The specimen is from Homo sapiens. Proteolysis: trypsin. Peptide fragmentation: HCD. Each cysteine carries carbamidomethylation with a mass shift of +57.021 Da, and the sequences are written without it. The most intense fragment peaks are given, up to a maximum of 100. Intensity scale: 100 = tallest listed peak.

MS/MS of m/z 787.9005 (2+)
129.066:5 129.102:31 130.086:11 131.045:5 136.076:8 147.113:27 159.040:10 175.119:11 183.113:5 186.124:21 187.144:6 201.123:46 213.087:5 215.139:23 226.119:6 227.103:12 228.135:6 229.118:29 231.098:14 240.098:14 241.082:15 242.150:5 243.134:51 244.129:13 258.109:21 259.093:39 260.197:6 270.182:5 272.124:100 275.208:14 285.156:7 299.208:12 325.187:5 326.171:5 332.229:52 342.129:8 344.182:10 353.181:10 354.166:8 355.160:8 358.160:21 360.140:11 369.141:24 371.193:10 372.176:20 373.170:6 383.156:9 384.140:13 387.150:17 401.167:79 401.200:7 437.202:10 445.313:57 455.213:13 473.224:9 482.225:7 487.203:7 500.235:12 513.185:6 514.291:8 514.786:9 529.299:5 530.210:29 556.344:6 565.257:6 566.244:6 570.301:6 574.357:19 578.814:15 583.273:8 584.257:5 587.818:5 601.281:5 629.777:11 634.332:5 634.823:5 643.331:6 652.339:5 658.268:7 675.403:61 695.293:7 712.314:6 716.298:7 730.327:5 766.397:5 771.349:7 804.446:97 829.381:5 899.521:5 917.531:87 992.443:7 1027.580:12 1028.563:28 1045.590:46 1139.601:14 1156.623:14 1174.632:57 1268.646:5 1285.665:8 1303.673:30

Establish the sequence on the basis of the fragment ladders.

Converting the precursor at m/z 787.9005 (2+) to neutral mass gives 1573.786 Da.

y series read C-terminus first; origin at water plus a proton (19.018):
y1 147.113: +128.095 = K
y2 275.208: +128.095 = K
y3 332.229: +57.021 = G
y4 445.313: +113.084 = L/I
y5 574.357: +129.044 = E
y6 675.403: +101.046 = T
y7 804.446: +129.043 = E
y8 917.531: +113.085 = L/I
y9 1045.590: +128.059 = Q
y10 1174.632: +129.042 = E
y11 1303.673: +129.041 = E
Between the last y ion and the whole peptide (MH+): 271.12 = possibly D + R

b series (read from the N-terminus; start 1.007, a proton):
b1 159.040: +158.033 = D with the terminal +43.01
b2 272.124: +113.084 = L/I
b3 401.167: +129.043 = E
b4 530.210: +129.043 = E
b5 658.268: +128.058 = Q
b6 771.349: +113.081 = L/I

The peptide that matches is (+43.01)-DLEEQIETELGKK, with a calculated mass of 1573.784 Da. The steps do not tell L from I, so the letters chosen there are not shown by the ladders.

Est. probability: 99%
Matched peaks: 129.102: y1-H2O; 130.086: y1-NH3; 131.045: a1; 147.113: y1; 159.040: b1; 186.124: GK internal; 213.087: ET-H2O internal; 215.139: LE-CO internal; 231.098: ET internal; 240.098: EQ-H2O internal; 241.082: EE-H2O internal; 242.150: QI internal; 243.134: LE internal; 244.129: a2; 258.109: EQ internal; 259.093: EE internal; 272.124: b2; 275.208: y2; 299.208: LGK internal; 326.171: IET-H2O internal; 332.229: y3; 342.129: ETE-H2O internal; 344.182: IET internal; 353.181: EQI-H2O internal; 354.166: LEE-H2O internal; 360.140: ETE internal; 369.141: EEQ-H2O internal; 371.193: EQI internal; 372.176: LEE internal; 373.170: a3; 383.156: b3-H2O; 387.150: EEQ internal; 401.167: b3; 401.200: TELG internal; 445.313: y4; 473.224: IETE internal; 500.235: LEEQ internal; 514.291: y9-H2O 2+; 514.786: y9-NH3 2+; 530.210: b4; 556.344: y5-H2O; 574.357: y5; 578.814: y10-H2O 2+; 587.818: y10 2+; 643.331: y11-H2O 2+; 652.339: y11 2+; 658.268: b5; 675.403: y6; 771.349: b6; 804.446: y7; 899.521: y8-H2O; 917.531: y8; 1027.580: y9-H2O; 1028.563: y9-NH3; 1045.590: y9; 1156.623: y10-H2O; 1174.632: y10; 1285.665: y11-H2O; 1303.673: y11